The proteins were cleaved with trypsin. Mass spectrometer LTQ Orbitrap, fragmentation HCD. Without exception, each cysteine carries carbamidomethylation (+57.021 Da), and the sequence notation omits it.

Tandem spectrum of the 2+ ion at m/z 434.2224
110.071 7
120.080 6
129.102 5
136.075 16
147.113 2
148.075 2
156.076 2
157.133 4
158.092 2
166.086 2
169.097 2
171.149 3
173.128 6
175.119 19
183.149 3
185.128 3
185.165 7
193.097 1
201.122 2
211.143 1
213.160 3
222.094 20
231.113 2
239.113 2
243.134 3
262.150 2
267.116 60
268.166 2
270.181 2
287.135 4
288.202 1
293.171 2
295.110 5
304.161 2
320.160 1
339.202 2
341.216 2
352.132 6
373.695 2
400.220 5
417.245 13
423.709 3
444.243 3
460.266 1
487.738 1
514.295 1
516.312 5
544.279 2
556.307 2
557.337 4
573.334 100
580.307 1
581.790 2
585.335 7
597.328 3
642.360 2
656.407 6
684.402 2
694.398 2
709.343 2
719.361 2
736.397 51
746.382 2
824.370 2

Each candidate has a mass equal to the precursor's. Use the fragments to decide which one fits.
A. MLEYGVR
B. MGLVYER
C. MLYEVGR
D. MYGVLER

Answer: D

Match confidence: high
Interpreted peaks: [(136.075, "immonium Y"), (158.092, "y(1)-17"), (175.119, "y(1)"), (185.165, "internal-VL-28"), (213.160, "internal-VL"), (243.134, "internal-LE"), (267.116, "a(2)"), (270.181, "internal-GVL"), (287.135, "y(2)-17"), (295.110, "b(2)"), (304.161, "y(2)"), (320.160, "internal-YGV"), (352.132, "b(3)"), (400.220, "y(3)-17"), (417.245, "y(3)"), (516.312, "y(4)"), (556.307, "y(5)-17"), (573.334, "y(5)"), (736.397, "y(6)")]